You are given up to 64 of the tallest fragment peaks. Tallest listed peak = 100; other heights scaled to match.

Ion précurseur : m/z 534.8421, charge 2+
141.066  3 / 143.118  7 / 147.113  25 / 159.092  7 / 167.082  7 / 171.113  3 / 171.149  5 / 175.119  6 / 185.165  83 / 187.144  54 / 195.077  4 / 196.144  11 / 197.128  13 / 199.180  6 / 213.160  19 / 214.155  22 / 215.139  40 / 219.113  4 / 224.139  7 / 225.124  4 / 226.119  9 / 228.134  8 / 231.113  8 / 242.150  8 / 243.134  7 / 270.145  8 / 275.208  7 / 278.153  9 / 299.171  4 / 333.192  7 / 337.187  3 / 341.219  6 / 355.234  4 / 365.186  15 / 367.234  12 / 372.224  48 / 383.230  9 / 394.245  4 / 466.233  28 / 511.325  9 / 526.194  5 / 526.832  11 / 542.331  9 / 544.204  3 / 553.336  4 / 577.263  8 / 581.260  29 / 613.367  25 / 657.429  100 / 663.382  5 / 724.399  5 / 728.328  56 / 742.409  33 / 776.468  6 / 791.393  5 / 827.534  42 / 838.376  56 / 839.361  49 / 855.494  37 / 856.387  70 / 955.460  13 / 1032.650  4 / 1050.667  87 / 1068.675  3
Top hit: QLGLPTALKK (near certain)
Molecular formula: C49H89N13O13
Mass error: -0.6 ppm
Share of listed intensity explained: 20%
Cleavages seen: 5 of 9
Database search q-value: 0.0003
Precursor neutral mass: 1067.670 Da
Stretches of unproven order: Q1-L2, P5-L8
Ion assignments: 147.11 -> y1, 214.16 -> a2, 224.14 -> b2-H2O, 225.12 -> b2-NH3, 242.15 -> b2, 275.21 -> y2, 299.17 -> b3, 394.25 -> b4-H2O, 657.43 -> y6, 663.38 -> b7-H2O, 776.47 -> b8-H2O, 827.53 -> y8, 1068.68 -> p

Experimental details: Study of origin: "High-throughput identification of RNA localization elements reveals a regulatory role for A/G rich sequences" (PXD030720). Sample source (organism): Mus musculus. Cleaved with trypsin. Tandem mass spectra were obtained on Q Exactive HF. The peak lists were processed by MaxQuant, which moves fragments of known charge to their 1+ m/z.